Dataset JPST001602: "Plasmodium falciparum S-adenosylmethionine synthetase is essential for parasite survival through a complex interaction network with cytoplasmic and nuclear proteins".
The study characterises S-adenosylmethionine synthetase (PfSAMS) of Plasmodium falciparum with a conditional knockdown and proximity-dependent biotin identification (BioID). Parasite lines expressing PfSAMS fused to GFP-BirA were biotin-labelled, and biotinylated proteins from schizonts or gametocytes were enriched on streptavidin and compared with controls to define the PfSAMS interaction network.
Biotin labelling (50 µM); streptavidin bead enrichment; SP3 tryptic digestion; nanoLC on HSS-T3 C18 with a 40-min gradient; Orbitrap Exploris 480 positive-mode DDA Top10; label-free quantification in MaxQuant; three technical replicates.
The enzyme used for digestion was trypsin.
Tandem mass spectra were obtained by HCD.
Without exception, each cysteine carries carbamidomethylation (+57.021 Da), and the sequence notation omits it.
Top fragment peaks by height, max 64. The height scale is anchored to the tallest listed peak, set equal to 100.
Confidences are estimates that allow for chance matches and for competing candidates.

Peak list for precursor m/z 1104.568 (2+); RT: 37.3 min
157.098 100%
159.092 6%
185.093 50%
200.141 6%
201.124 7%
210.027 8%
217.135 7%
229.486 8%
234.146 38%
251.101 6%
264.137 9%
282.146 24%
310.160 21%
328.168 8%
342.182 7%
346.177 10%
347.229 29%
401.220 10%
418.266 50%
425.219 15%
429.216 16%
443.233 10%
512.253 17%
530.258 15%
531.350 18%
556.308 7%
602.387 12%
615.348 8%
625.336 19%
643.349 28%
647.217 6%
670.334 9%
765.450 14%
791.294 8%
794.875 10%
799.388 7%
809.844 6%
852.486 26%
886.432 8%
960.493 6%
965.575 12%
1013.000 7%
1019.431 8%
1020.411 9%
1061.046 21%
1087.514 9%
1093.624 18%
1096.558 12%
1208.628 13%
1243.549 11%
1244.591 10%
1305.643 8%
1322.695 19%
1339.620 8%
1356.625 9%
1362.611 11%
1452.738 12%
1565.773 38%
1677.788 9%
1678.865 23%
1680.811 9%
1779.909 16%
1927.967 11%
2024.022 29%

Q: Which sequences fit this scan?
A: SPPFTINENDQLSYAIALSK
Estimated confidence: confident

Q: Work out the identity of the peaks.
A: 157.098 -> a2 | 185.093 -> b2 | 201.124 -> internal LS | 234.146 -> y2 | 251.101 -> internal SY | 264.137 -> b3-18 | 282.146 -> b3 | 328.168 -> internal PFT-18 | 342.182 -> internal PPF | 346.177 -> internal PFT | 347.229 -> y3 | 401.220 -> a4 | 418.266 -> y4 | 429.216 -> b4 | 512.253 -> b5-18 | 530.258 -> b5 | 531.350 -> y5 | 602.387 -> y6 | 615.348 -> a6 | 625.336 -> b6-18 | 643.349 -> b6 | 765.450 -> y7 | 852.486 -> y8 | 886.432 -> b8 | 965.575 -> y9 | 1061.046 -> y19^2 | 1093.624 -> y10 | 1243.549 -> b11 | 1322.695 -> y12 | 1339.620 -> b12-17 | 1356.625 -> b12 | 1565.773 -> y14 | 1677.788 -> b15 | 1678.865 -> y15 | 1779.909 -> y16 | 2024.022 -> y18

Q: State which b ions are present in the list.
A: b2, b3, b4, b5, b6, b8, b11, b12 and b15.